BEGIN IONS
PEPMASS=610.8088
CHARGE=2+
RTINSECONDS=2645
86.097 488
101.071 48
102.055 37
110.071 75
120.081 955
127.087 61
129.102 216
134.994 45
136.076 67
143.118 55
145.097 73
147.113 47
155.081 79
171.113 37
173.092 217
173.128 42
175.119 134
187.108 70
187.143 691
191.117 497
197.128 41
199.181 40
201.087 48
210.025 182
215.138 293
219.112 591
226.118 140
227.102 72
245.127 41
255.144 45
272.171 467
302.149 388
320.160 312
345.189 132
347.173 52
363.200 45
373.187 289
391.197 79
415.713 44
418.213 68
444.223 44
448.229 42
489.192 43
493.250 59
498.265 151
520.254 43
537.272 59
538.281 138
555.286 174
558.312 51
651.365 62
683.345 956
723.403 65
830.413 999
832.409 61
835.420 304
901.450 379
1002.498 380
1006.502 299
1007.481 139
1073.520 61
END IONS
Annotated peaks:
| m/z | ion |
|---|---|
| 175.12 | y1 |
| 272.17 | y2 |
| 498.27 | y4 |
| 555.29 | y5 |
| 683.35 | y7 |
| 830.41 | y8 |
| 415.71 | y8(2+) |
| 901.45 | y9 |
| 1002.50 | y10 |
| 537.27 | y11(2+) |
| 219.11 | b2 |
| 320.16 | b3 |
| 391.20 | b4 |
| 255.14 | y2-NH3 |
| 302.15 | b3-H2O |
| 373.19 | b4-H2O |
| 520.25 | b5-H2O |
| 191.12 | a2 |
| 363.20 | a4 |
| 127.09 | internal-GP-CO |
| 145.10 | internal-AT-CO |
| 155.08 | internal-GP |
| 173.09 | internal-AT |
| 227.10 | internal-PE |
| 347.17 | internal-AFAG |
| 102.06 | immonium E |
| 120.08 | immonium F |
Top candidate: FATAFAGGPEPR - 99%
Calculated mass: 1219.5986 Da
Error: +3.7 ppm
Termini: one end was not made by the enzyme

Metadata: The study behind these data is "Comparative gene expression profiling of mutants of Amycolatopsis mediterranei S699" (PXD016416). Species of origin: Amycolatopsis mediterranei S699. Recorded for this sample: material: cells. Digestion enzyme: trypsin. Acquisition instrument: Q Exactive.